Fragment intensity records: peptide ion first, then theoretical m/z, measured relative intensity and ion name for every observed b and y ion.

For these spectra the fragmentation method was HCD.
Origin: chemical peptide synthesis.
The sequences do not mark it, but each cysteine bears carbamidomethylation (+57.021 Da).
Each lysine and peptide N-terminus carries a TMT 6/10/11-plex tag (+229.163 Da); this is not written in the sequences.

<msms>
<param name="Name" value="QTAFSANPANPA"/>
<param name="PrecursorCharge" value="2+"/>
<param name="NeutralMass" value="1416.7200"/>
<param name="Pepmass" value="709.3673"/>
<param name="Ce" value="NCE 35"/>
<masses>187.1077 301.1506 469.2405 530.3136 677.3820 764.4140 835.4511 949.4941 1046.5469 1117.5840 1231.6268</masses>
<heights>1.000 0.090 0.040 0.170 0.220 0.230 0.260 0.650 0.030 0.060 0.060</heights>
<ann>"y2" "y3" "y5" "b3" "b4" "b5" "b6" "b7" "b8" "b9" "b10"</ann>
</msms>

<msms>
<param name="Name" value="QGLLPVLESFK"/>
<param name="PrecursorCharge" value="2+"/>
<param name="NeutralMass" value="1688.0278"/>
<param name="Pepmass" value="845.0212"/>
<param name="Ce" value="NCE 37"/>
<masses>358.2288 376.2757 415.2502 523.3442 524.8157 528.3343 610.3762 641.4184 738.4711 739.4188 837.5396 852.5028 950.6236 951.5712 1048.6240 1079.6663 1161.7081 1166.6982 1274.7921 1313.7666 1331.8136</masses>
<heights>0.280 0.270 0.360 0.150 0.010 1.000 0.350 0.850 0.040 0.180 0.160 0.220 0.080 0.070 0.900 0.090 0.160 0.030 0.030 0.020 0.130</heights>
<ann>"b1" "y1" "b2" "y2" "y7 2+" "b3" "y3" "b4" "b5" "y4" "b6" "y5" "b7" "y6" "y7" "b8" "y8" "b9" "y9" "b10" "y10"</ann>
</msms>

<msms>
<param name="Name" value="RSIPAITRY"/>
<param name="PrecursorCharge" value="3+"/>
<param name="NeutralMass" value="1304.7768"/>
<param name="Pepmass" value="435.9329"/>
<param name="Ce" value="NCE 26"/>
<masses>182.0812 193.6393 237.1553 293.6974 342.2237 360.7056 377.7423 417.2476 434.2843 439.2299 473.3033 484.8082 552.3140 586.3874 623.3511 720.4039 754.4773 833.4880 867.5613 920.5200</masses>
<heights>0.100 0.130 0.410 0.230 0.080 0.590 0.200 0.050 0.480 0.280 0.070 0.230 0.400 0.090 0.500 1.000 0.070 0.190 0.020 0.060</heights>
<ann>"y1" "b1 2+" "b2 2+" "b3 2+" "b4 2+" "y6 2+" "b5 2+" "y7 2+" "b6 2+" "y3" "b2" "b7 2+" "y4" "b3" "y5" "y6" "b5" "y7" "b6" "y8"</ann>
</msms>

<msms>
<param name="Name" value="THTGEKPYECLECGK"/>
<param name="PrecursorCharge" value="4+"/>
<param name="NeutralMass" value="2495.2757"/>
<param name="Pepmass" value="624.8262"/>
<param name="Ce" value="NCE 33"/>
<masses>217.1522 234.6420 285.1659 297.1676 313.6766 331.2179 361.6889 371.5536 376.2757 378.1979 403.9046 433.2972 458.2590 468.2768 501.2732 554.6168 556.8268 569.3245 592.3115 593.3278 605.3532 635.3257 686.8849 688.6692 692.8256 722.3704 751.4062 755.3885 831.4215 835.4545 887.9636 952.4849 964.4865 995.4852</masses>
<heights>0.010 0.020 0.040 0.190 0.030 0.030 0.020 0.140 0.140 0.080 0.060 0.750 0.130 0.100 0.390 0.690 0.990 0.020 0.120 1.000 0.020 0.130 0.110 0.020 0.020 0.430 0.330 0.040 0.310 0.060 0.110 0.120 0.010 0.020</heights>
<ann>"y2 2+" "b2 2+" "b3 2+" "y3 2+" "b4 2+" "b1" "y4 2+" "b6 3+" "y1" "b5 2+" "b7 3+" "y2" "b8 3+" "b2" "b9 3+" "b10 3+" "b6 2+" "b3" "b11 3+" "y3" "b7 2+" "b12 3+" "b8 2+" "b13 3+" "y9 2+" "y4" "b9 2+" "b5" "b10 2+" "y5" "b11 2+" "b12 2+" "y12 2+" "y6"</ann>
</msms>

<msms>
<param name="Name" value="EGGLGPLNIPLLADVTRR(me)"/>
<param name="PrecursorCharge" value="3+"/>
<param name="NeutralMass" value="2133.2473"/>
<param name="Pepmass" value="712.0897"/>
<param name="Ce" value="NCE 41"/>
<masses>189.1346 273.1795 330.6930 345.2357 359.2128 366.2116 416.2343 422.7536 446.2834 473.2557 479.2956 527.8220 545.3518 584.3641 586.3398 641.3855 643.3613 660.3787 731.4158 740.4140 774.9647 844.4999 853.4981 888.5281 957.5840 967.5410 1054.6367 1080.6251</masses>
<heights>0.370 0.180 0.010 0.010 0.080 0.020 0.030 0.040 0.020 0.170 0.020 0.220 0.070 0.020 0.230 0.010 1.000 0.020 0.040 0.030 0.020 0.020 0.140 0.020 0.020 0.300 0.090 0.040</heights>
<ann>"y1" "y4 2+" "y5 2+" "y2" "b1" "y6 2+" "b2" "y7 2+" "y3" "b3" "y8 2+" "y9 2+" "y4" "y10 2+" "b4" "y11 2+" "b5" "y5" "y6" "b6" "y14 2+" "y7" "b7" "y17 2+" "y8" "b8" "y9" "b9"</ann>
</msms>

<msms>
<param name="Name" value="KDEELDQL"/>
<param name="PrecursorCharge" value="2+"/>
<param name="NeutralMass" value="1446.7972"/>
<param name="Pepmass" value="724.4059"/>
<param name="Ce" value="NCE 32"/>
<masses>260.1605 480.7737 537.3158 587.4281 594.8293 658.8585 702.4550 831.4976 960.5402 1073.6243 1188.6512</masses>
<heights>0.020 0.210 0.100 0.020 1.000 0.230 0.030 0.010 0.030 0.010 0.040</heights>
<ann>"y2" "b4 2+" "b5 2+" "b1" "b6 2+" "b7 2+" "b2" "b3" "b4" "b5" "b6"</ann>
</msms>